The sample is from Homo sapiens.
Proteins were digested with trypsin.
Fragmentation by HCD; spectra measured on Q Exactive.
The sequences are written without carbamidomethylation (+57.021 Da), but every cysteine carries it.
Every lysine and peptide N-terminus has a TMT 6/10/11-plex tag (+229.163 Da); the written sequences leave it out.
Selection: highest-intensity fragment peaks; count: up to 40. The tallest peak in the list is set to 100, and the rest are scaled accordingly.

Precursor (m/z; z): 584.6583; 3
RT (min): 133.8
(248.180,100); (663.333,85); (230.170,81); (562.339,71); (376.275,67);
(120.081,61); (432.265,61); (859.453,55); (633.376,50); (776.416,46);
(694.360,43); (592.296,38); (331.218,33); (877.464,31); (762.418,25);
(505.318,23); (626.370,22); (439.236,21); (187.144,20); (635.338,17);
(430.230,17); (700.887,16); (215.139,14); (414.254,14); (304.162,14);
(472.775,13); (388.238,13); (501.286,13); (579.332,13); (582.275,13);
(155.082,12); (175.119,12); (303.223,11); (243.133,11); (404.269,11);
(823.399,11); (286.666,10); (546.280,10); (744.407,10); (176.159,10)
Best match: TTCALTLEAGEK
Est. probability: 0.99
Cleavages seen: 11 of 11
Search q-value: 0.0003
Protein's organism: Homo sapiens
Precursor neutral mass: 1750.953 Da
Residues the ladder does not order: none
Peak annotations: 187.14 int. LT-28; 215.14 int. LT; 230.17 tag ion; 243.13 int. LE; 303.22 a1; 331.22 b1; 376.28 y1; 404.27 a2; 414.25 b2-18; 432.27 b2; 505.32 y2; 562.34 y3; 592.30 b3; 633.38 y4; 635.34 a4; 663.33 b4; 744.41 y5-18; 762.42 y5; 776.42 b5; 859.45 b6-18; 877.46 b6